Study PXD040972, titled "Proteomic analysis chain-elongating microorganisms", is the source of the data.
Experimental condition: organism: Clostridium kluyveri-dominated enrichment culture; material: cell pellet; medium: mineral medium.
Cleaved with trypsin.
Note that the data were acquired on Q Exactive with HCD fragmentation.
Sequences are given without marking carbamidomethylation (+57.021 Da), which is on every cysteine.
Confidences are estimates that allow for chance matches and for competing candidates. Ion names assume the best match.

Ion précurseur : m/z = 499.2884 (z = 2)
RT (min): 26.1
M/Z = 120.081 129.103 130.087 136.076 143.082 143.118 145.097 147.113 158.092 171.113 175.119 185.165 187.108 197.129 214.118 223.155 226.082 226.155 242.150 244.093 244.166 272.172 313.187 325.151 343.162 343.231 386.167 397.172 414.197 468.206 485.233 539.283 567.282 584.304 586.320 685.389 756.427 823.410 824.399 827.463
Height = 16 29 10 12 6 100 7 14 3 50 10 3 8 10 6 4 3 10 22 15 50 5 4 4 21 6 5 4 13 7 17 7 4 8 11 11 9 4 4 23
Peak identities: 147.113 (y1 +K) | 244.166 (y2 +P) | 343.231 (y3 +V) | 586.320 (y5 +NE) | 685.389 (y6 +V) | 756.427 (y7 +A) | 827.463 (y8 +A) | 171.113 (b2 +AV) | 242.150 (b3 +A) | 313.187 (b4 +A) | 129.103 (y1-H2O) | 130.087 (y1-NH3) | 226.155 (y2-H2O) | 143.118 (a2) | 143.082 (internal-AA) | 197.129 (internal-VP) | 214.118 (internal-VN) | 226.082 (internal-NE-H2O) | 244.093 (internal-NE) | 325.151 (internal-VNE-H2O) | 343.162 (internal-VNE) | 414.197 (internal-AVNE)
Possible peptides:
1. AVAAVNEVPK | 0.99
Modified residues: none
Formula: C44H76N12O14
Calculated mass: 996.5604 Da
Matched intensity: 77%
Cleavages seen: 7 of 9
Observed mass: 996.562 Da